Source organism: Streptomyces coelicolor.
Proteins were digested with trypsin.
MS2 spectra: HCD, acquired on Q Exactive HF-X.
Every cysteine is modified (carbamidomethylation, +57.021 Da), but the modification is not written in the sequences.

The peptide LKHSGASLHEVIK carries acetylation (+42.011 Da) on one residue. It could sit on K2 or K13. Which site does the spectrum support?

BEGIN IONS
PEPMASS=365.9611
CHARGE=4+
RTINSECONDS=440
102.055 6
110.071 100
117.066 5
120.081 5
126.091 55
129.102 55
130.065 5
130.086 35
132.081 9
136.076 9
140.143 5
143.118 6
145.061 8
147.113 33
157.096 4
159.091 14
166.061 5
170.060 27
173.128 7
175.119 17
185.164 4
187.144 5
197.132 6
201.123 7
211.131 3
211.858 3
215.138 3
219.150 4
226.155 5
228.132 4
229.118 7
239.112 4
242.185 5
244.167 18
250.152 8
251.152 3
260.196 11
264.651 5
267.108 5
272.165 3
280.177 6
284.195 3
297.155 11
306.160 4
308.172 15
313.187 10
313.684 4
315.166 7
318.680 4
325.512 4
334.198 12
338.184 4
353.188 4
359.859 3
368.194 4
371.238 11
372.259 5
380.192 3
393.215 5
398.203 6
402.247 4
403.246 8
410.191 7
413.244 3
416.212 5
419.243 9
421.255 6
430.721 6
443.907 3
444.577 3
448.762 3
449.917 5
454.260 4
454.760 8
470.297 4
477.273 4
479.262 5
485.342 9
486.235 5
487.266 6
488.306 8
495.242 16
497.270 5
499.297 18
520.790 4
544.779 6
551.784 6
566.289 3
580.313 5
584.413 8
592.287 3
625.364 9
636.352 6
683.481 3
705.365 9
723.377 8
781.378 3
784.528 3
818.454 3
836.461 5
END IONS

Ion evidence (y1 at 147.113, y2 at 260.196 and y5^2 at 313.187) fits K2, not K13. The site turns out to be K2: LK(ac)HSGASLHEVIK.

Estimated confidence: confident
Ion assignments: 102.06 -> imm(E), 110.07 -> imm(H), 126.09 -> imm(K(ac)-NH3), 129.10 -> y1-H2O, 130.09 -> y1-NH3, 143.12 -> imm(K(ac)), 147.11 -> y1, 211.13 -> b3^2, 242.19 -> y2-H2O, 260.20 -> y2, 284.20 -> b2, 313.19 -> y5^2, 318.68 -> b6^2, 338.18 -> int SLH, 353.19 -> b7-H2O^2, 368.19 -> b10^3, 380.19 -> int LHE, 393.22 -> y11^3, 403.25 -> b3-H2O, 413.24 -> y7^2, 421.26 -> b3, 448.76 -> y8^2, 449.92 -> y12^3, 470.30 -> y4-H2O, 477.27 -> y9^2, 479.26 -> int LHEV, 487.27 -> b9^2, 488.31 -> y4, 520.79 -> y10^2, 551.78 -> b10^2, 580.31 -> y11-H2O^2, 625.36 -> y5, 636.35 -> b6, 705.37 -> b7-H2O, 723.38 -> b7, 818.45 -> b8-H2O, 836.46 -> b8